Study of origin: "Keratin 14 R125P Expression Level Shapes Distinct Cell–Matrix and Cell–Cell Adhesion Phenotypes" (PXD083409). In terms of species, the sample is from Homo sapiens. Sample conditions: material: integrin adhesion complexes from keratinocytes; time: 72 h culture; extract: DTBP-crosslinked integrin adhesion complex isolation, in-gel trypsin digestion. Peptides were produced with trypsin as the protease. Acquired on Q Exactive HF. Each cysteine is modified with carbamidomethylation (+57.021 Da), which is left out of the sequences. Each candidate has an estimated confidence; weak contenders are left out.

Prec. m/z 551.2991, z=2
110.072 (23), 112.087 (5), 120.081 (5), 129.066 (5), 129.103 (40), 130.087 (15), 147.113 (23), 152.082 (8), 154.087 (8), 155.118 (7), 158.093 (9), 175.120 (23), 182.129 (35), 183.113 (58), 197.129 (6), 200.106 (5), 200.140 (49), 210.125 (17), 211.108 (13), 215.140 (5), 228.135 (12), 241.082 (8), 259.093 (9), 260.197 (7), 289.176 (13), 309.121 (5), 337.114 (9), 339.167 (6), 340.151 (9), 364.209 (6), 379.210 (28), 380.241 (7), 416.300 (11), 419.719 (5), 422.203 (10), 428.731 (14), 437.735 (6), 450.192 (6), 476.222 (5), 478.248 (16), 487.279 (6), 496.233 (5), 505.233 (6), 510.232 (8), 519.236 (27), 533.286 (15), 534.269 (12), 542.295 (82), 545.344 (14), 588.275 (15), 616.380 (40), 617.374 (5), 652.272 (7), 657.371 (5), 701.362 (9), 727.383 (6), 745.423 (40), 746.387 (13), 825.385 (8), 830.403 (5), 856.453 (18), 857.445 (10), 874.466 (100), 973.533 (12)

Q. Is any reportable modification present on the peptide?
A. No, there is none to report.

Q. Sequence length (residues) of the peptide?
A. Residue count: 9.

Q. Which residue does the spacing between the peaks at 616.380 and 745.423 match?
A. They sit 129.043 apart, and that matches glutamate (E) (residue mass 129.043).

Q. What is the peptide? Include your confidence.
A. QVEEAERLK [high, 99%]

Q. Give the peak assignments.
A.
m/z 874.466: y7
m/z 542.295: p-H2O++
m/z 200.140: a2
m/z 129.103: y1-H2O
m/z 745.423: y6
m/z 616.380: y5
m/z 147.113: y1
m/z 856.453: y7-H2O
m/z 210.125: b2-H2O
m/z 478.248: b8++
m/z 130.087: y1-NH3
m/z 545.344: y4
m/z 428.731: y7-H2O++
m/z 211.108: b2-NH3
m/z 973.533: y8
m/z 228.135: b2
m/z 416.300: y3
m/z 857.445: y7-NH3
m/z 259.093: internal EE
m/z 340.151: b3-NH3
m/z 241.082: internal EE-H2O
m/z 260.197: y2
m/z 437.735: y7++
m/z 339.167: b3-H2O
m/z 364.209: y6-H2O++
m/z 112.087: immonium R-NH3

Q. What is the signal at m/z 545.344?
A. m/z 545.344 is due to y4, that is, the last 4 residues (ERLK), charge 1+.

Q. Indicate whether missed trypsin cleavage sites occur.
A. 1, located after R7.

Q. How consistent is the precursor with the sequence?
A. Error in ppm: +1.0 (calculated m/z 551.2986).